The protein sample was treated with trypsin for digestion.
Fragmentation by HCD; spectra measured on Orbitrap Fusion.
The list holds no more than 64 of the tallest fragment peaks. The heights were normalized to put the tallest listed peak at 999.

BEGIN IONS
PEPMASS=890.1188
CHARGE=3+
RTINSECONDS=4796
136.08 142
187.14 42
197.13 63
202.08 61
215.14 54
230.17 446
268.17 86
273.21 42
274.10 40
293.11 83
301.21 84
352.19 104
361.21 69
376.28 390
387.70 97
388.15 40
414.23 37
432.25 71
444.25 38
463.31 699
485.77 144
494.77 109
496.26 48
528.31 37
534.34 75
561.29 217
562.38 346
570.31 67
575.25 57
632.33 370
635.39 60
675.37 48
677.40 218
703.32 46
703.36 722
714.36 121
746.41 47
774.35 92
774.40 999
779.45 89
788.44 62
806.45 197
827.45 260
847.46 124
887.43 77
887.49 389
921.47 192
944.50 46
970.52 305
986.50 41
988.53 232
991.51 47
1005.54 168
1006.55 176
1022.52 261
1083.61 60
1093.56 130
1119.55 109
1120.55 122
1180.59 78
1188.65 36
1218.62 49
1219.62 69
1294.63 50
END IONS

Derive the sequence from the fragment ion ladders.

The precursor appears at m/z 890.1188 with charge 3+; its neutral mass is 2667.335 Da.

Reading the y ions from the C-terminus, with water plus a proton (19.018) as the start:
y1 376.28: +357.26 = K(+229.16)
y2 463.31: +87.03 = S
y3 562.38: +99.07 = V
y4 677.40: +115.02 = D
y5 806.45: +129.05 = E
y6 921.47: +115.02 = D
y7 1022.52: +101.05 = T
y8 1093.56: +71.04 = A
y9 1180.59: +87.03 = S
y10 1294.63: +114.04 = N
Last y -> MH+ (whole peptide): 1373.71 = an unread stretch

The b ions, taken from the N-terminus, build up from a proton (1.007):
b1 361.21: +360.20 = M with the terminal +229.16
b2 432.25: +71.04 = A
b3 561.29: +129.04 = E
b4 632.33: +71.04 = A
b5 703.36: +71.03 = A
b6 774.40: +71.04 = A
b7 887.49: +113.09 = L/I
b8 988.53: +101.04 = T
b10 1188.65: +200.12 = a gap that could be L/I + S, or T + V

Given the precursor mass, the b ion at 1188.65 and the y ion at 1294.63 break bonds that are 186.07 apart: a gap that could be W, or A + D, or E + G

These steps get as far as [TMT6plex]-MAEAAALT[gap 200.12][gap 186.07]NSATDEDVSK[TMT6plex], leaving the gaps open. Read L as L or I.

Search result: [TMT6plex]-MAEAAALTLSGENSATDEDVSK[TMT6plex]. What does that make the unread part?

200.12 Da is LS, whose residues add up to 200.116.
186.07 Da is GE, whose residues add up to 186.064.
The peptide's calculated mass is 2667.331 Da.

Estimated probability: 99%
Fragment ions:
int. LT-CO 187.14
int. LT-H2O 197.13
int. NS 202.08
int. LT 215.14
cleaved tag 230.17
int. SGE 274.10
b1 361.21
y1 376.28
int. SGEN 388.15
b2 432.25
y2 463.31
b3 561.29
y3 562.38
b4 632.33
a5 675.37
y4 677.40
b5 703.36
a6 746.41
b6 774.40
y5-H2O 788.44
y5 806.45
b7 887.49
y6 921.47
b8-H2O 970.52
b8 988.53
y7 1022.52
b9-H2O 1083.61
y8 1093.56
y9 1180.59
b10 1188.65
y10 1294.63